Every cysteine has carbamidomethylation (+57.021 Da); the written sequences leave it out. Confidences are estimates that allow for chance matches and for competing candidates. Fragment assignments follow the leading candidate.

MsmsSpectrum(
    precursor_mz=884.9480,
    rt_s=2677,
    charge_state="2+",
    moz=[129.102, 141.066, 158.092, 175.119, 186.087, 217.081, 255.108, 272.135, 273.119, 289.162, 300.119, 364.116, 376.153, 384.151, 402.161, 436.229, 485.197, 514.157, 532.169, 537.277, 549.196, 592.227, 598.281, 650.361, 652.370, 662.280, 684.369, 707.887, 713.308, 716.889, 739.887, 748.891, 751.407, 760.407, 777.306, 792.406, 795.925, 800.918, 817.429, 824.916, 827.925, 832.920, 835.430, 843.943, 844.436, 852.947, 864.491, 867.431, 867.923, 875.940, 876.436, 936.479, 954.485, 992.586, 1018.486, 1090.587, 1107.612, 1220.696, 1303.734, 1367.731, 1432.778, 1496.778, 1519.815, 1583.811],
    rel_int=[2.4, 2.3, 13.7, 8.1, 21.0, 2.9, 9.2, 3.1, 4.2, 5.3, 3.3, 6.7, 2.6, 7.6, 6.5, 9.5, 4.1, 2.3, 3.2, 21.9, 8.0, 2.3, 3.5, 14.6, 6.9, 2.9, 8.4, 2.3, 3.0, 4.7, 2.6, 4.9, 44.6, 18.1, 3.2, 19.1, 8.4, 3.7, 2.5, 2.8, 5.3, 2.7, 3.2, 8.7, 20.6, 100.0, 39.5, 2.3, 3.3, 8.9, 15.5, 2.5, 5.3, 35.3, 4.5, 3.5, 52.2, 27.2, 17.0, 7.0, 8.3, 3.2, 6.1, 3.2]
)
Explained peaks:
158.092  a2
175.119  y1
186.087  b2
217.081  internal SE
255.108  b3-H2O
272.135  y2-NH3
273.119  b3
289.162  y2
364.116  internal SEM[Oxidation]
376.153  internal M[Oxidation]ID
384.151  b4-H2O
402.161  b4
436.229  y3
485.197  b5-CH4SO
532.169  b5-NH3
537.277  y4
549.196  b5
598.281  b6-CH4SO
650.361  y5
652.370  y11-CH4SO^2+
662.280  b6
684.369  y11^2+
713.308  b7-CH4SO
716.889  y12-CH4SO^2+
739.887  y12-H2O^2+
748.891  y12^2+
751.407  y6
760.407  y13-CH4SO^2+
777.306  b7
792.406  y13^2+
795.925  y14-CH4SO^2+
827.925  y14^2+
852.947  parent-CH4SO^2+
864.491  y7
875.940  parent-H2O^2+
876.436  parent-NH3^2+
954.485  b9-CH4SO
992.586  y8
1018.486  b9
1090.587  y9-NH3
1107.612  y9
1220.696  y10
1303.734  y11-CH4SO
1367.731  y11
1432.778  y12-CH4SO
1496.778  y12
1519.815  y13-CH4SO
1583.811  y13
Plausible peptides:
1. NASEM[Oxidation]IDKLTLTFNR, probability 0.99
Modifications: oxidation on M5; Chemical formula: C75H125N21O26S; Theoretical neutral mass: 1767.8825 Da; Precursor error: -0.6 ppm; Matched intensity: 90%; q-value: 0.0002; Source protein: ATP synthase F(1) complex subunit gamma, mitochondrial (ATP5F1C, P36542); Position in protein: 263-277; Taxon: Homo sapiens; Observed mass: 1767.881 Da; Stretches of unproven order: none

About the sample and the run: Taxon: Homo sapiens. Enzyme: trypsin. MS instrument: Q Exactive | fragmentation: HCD.